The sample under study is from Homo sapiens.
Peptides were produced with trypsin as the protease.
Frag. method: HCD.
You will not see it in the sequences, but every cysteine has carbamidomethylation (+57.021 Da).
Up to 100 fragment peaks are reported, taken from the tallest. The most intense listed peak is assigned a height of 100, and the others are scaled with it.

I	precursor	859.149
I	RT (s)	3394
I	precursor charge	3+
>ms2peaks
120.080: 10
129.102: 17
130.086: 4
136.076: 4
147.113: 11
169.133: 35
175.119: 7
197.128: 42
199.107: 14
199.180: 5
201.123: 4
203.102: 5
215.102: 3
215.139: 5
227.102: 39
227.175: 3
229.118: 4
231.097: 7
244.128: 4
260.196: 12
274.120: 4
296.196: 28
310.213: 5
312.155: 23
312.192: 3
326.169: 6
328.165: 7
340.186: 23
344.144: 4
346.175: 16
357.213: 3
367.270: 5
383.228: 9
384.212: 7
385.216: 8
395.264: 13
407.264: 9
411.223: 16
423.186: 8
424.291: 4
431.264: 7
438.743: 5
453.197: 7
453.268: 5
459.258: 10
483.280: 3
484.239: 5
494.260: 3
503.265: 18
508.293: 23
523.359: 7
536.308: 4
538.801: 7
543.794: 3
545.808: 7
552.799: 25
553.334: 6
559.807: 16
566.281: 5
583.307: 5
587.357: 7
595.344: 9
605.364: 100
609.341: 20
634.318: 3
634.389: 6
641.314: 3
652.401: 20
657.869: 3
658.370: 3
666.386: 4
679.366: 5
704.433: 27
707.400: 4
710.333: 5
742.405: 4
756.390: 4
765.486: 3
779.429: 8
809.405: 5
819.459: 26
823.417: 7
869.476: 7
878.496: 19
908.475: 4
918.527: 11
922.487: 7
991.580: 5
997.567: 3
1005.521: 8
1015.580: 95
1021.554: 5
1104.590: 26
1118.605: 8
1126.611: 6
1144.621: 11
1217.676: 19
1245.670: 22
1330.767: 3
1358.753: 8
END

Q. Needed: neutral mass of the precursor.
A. 2574.425 Da, calculated as (m/z − 1.00728) × 3.

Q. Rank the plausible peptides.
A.
1. VPVVKEPEPEIITEPVDVPTFLK (confident)

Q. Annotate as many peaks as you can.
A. y5 = 605.364, y9 = 1015.580, b2 = 197.128, int EP = 227.102, a2 = 169.133, b3 = 296.196, y6 = 704.433, b10 = 1104.590, y7 = 819.459, b10 2+ = 552.799, y9 2+ = 508.293, int PEI = 340.186, int PVD = 312.155, y11 = 1245.670, b6 = 652.401, b11 2+ = 609.341, b8 = 878.496, b11 = 1217.676, y1-H2O = 129.102, int PTF = 346.175, int PVDV = 411.223, int PT = 199.107, b4 = 395.264, y2 = 260.196, y10 = 1144.621, y8 = 918.527, y1 = 147.113, int PTFL = 459.258, imm(F) = 120.080, y3 = 407.264, y12 = 1358.753, int TE = 231.097, int PTF-H2O = 328.165, b5 = 523.359, int EPEP = 453.197, y5-H2O = 587.357, b6-H2O = 634.389, y10-H2O = 1126.611, int PVVKE = 553.334, int EPV = 326.169, int IT = 215.139, int II-CO = 199.180, a4 = 367.270, int PEPEI = 566.281, int KEPE = 484.239, int PEII = 453.268, int TE-CO = 203.102, int PEPEII = 679.366, y1-NH3 = 130.086, b13-H2O 2+ = 707.400, int PVVK = 424.291, int II = 227.175, y9-H2O = 997.567, int VD = 215.102, b12 = 1330.767, int VKE = 357.213, b10-H2O 2+ = 543.794